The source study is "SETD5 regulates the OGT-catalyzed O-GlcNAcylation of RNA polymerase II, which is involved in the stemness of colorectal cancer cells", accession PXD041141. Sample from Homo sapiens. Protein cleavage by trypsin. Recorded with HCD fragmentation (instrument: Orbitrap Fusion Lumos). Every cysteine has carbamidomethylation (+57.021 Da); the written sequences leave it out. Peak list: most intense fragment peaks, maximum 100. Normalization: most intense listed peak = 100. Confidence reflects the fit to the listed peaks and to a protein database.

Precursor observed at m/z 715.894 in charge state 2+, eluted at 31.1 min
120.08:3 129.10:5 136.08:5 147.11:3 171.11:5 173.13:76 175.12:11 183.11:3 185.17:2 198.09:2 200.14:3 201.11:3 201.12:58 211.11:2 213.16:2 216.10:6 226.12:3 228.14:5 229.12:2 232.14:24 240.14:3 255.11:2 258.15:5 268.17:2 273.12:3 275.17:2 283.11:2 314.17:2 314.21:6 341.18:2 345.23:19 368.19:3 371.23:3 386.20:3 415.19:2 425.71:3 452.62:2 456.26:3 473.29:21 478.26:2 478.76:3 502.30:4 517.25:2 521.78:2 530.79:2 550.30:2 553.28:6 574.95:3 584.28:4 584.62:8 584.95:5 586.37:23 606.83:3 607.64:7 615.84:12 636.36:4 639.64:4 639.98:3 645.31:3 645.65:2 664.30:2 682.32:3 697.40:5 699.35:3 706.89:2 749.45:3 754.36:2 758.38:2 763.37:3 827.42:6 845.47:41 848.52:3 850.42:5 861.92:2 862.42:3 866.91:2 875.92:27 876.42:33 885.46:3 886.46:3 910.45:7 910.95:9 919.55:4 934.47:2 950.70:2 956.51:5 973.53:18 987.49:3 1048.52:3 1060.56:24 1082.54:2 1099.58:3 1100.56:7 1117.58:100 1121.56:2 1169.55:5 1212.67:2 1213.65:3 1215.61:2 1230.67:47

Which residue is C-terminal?
R = arginine.

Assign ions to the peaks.
175.12 y(1)
232.14 y(2)
345.23 y(3)
473.29 y(4)
586.37 y(5)
845.47 y(7)
973.53 y(8)
1060.56 y(9)
530.79 y(9)++
1117.58 y(10)
1230.67 y(11)
615.84 y(11)++
201.12 b(2)
314.21 b(3)
371.23 b(4)
456.26 y(4)-NH3
697.40 y(6)-NH3
956.51 y(8)-NH3
521.78 y(9)-H2O++
1099.58 y(10)-H2O
1100.56 y(10)-NH3
1212.67 y(11)-H2O
1213.65 y(11)-NH3
606.83 y(11)-H2O++
183.11 b(2)-H2O
699.35 b(7)-H2O
827.42 b(8)-H2O
173.13 a(2)
706.89 p-H2O++
171.11 int(IG)
185.17 int(VI-CO)
198.09 int(SQ-H2O)
213.16 int(VI)
216.10 int(SQ)
240.14 int(IGS-H2O)
255.11 int(GSQ-H2O)
258.15 int(IGS)
273.12 int(GSQ)
386.20 int(IGSQ)

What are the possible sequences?
* TVIGSQMQLQLGR (confident, 99%)